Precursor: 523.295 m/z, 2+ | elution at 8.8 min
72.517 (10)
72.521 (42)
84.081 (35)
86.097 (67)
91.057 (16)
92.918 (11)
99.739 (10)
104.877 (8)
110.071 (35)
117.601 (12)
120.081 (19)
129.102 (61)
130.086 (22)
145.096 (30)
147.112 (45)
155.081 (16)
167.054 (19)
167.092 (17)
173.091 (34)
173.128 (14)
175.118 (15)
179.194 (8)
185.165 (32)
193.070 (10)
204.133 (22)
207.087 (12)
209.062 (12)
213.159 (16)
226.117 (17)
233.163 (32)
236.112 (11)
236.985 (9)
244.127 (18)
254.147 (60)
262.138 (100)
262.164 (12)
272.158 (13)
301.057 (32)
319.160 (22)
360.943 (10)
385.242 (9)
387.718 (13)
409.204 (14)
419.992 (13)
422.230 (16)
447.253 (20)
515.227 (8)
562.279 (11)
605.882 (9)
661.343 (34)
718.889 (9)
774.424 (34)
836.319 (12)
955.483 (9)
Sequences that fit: {"ATVIVDKN[Deamidated]GK": 0.99}
Elemental formula: C45H80N12O16 | Intensity explained: 46% | Bonds covered: 8 of 9 | Source protein: Peroxiredoxin (bcp2, A0A0K2GIB3) | Protein positions: 121-130 | Organism: Nitrospira moscoviensis | Precursor neutral mass: 1044.575 Da
Peak assignments: 86.097 [imm. L/I], 129.102 [y1-H2O], 254.147 [b3-H2O], 147.112 [y1], 84.081 [imm. K-NH3], 774.424 [y7], 173.091 [b2], 661.343 [y6], 145.096 [a2], 204.133 [y2], 130.086 [y1-NH3], 319.160 [y3], 447.253 [y4], 155.081 [b2-H2O], 272.158 [b3], 387.718 [y7 2+], 562.279 [y5], 385.242 [b4]

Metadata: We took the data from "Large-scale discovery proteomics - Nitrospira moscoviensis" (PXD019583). This sample is of Nitrospira moscoviensis origin. Sample details: run type: fraction series; strain: M-1; genome: NZ_CP011801.1; material: cells; medium: NOB mineral salts medium with nitrite; setting: membrane bioreactor, steady state; extract: soluble protein fraction, high pH reversed-phase fractionated; fraction: high pH fraction 2. Protease for the digest: trypsin. The measurements were made on Q Exactive.